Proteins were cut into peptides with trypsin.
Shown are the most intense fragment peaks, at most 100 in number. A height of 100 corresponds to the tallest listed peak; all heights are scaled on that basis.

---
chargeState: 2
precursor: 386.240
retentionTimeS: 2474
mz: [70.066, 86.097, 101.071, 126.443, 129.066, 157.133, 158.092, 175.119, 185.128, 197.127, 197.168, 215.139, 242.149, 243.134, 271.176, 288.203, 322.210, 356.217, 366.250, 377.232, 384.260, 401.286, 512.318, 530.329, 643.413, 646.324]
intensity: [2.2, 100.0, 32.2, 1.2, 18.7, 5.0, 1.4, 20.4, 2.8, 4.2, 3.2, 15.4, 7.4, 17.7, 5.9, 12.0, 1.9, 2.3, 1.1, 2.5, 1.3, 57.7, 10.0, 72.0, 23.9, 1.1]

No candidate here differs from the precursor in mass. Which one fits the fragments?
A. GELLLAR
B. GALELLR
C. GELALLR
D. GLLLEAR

Best fit: B
How many b and y ions does each candidate match? 1 for A, 8 for B, 3 for C and 1 for D.

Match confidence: 0.99
Annotated peaks:
86.097	Imm-L/I
101.071	a2
129.066	b2
157.133	internal AL-CO
158.092	y1-NH3
175.119	y1
185.128	internal AL
215.139	internal LE-CO
242.149	b3
243.134	internal LE
271.176	y2-NH3
288.203	y2
322.210	y5^2+
356.217	internal LEL
377.232	parent-H2O^2+
384.260	y3-NH3
401.286	y3
512.318	y4-H2O
530.329	y4
643.413	y5